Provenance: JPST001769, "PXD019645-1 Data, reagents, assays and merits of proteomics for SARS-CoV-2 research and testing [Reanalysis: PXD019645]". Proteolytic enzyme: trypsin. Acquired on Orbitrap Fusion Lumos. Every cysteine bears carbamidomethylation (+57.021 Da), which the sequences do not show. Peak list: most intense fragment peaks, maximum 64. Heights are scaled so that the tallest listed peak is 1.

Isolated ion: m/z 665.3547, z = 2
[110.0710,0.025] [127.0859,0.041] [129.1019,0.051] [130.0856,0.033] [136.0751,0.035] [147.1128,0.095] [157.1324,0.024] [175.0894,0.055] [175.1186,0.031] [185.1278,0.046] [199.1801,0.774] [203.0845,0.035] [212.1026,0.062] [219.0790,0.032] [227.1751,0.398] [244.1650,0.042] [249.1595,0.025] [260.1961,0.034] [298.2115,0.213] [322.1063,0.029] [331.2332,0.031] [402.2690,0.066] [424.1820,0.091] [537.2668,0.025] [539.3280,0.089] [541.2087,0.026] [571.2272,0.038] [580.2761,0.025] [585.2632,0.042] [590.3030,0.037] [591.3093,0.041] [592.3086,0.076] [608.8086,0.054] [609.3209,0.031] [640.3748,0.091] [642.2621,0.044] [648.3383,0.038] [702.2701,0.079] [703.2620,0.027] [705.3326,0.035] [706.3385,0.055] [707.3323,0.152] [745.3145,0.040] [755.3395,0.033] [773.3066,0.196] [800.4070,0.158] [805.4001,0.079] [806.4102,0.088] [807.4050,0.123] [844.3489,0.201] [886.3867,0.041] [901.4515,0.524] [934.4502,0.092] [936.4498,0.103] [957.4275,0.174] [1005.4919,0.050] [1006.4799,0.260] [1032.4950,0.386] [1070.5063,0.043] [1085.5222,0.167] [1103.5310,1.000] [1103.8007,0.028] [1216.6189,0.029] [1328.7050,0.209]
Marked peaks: 1103.5310: y10, 199.1801: a2, 901.4515: y8, 227.1751: b2, 1032.4950: y9, 298.2115: b3, 1085.5222: y10-H2O, 800.4070: y7, 147.1128: y1, 640.3748: y6, 539.3280: y5, 402.2690: y4, 175.0894: int. AM-CO, 608.8086: y11^2+, 129.1019: y1-H2O, 185.1278: int. IA, 1070.5063: b10, 203.0845: int. AM, 260.1961: y2, 130.0856: y1-NH3, 331.2332: y3, 1216.6189: y11, 110.0710: immonium H, 157.1324: int. IA-CO
Peptide candidates:
* IIAMTCTHAALK: confident
PTMs: only the fixed ones | Explained intensity: 61% | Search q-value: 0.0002 | Measured neutral mass: 1328.695 Da | Order taken from the database: none